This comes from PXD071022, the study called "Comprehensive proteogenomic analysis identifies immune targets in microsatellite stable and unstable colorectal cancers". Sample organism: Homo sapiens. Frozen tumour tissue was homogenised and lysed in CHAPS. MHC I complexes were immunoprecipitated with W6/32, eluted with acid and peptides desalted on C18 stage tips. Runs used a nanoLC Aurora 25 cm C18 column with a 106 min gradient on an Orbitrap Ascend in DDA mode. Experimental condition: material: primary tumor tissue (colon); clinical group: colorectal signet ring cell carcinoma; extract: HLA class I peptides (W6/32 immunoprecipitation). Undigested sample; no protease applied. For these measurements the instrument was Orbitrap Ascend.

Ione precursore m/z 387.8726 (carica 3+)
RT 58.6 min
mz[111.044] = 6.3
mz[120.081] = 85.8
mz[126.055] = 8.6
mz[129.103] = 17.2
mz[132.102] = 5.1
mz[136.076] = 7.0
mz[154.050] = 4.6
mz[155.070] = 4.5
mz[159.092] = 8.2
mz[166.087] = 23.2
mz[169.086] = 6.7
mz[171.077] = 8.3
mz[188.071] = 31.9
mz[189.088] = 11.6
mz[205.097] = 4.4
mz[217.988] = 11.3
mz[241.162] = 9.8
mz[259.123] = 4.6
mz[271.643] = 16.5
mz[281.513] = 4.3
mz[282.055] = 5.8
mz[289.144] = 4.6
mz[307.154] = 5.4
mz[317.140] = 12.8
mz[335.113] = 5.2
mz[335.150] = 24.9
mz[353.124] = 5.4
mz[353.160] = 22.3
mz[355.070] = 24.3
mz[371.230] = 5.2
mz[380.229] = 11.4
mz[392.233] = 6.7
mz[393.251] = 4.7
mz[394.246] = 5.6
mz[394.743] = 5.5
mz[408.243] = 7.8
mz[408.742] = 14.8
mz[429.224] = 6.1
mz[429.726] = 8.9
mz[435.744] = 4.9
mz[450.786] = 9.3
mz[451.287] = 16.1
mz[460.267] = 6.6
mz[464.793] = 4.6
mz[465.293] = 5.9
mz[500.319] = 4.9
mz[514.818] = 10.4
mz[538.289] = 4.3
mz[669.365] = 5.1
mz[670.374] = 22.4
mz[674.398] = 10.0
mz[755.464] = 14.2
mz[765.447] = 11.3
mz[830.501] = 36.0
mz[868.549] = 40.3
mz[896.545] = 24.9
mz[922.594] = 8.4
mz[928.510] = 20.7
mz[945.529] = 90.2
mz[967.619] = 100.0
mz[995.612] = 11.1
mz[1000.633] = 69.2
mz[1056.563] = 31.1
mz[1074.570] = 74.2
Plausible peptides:
  SEDRTIRVW, firm, 99%
Theoretical neutral mass: 1160.5938 Da
Share of listed intensity explained: 27%
Cleavages seen: 7 of 8
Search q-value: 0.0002
Protein's organism: Homo sapiens
Measured neutral mass: 1160.596 Da
Fragment matches: 205.10 = y1 +W; 460.27 = y3 +RV; 674.40 = y5 +TI; 830.50 = y6 +R; 945.53 = y7 +D; 1074.57 = y8 +E; 429.73 = b7^2; 928.51 = y7-NH3; 1056.56 = y8-H2O; 189.09 = a2; 159.09 = imm. W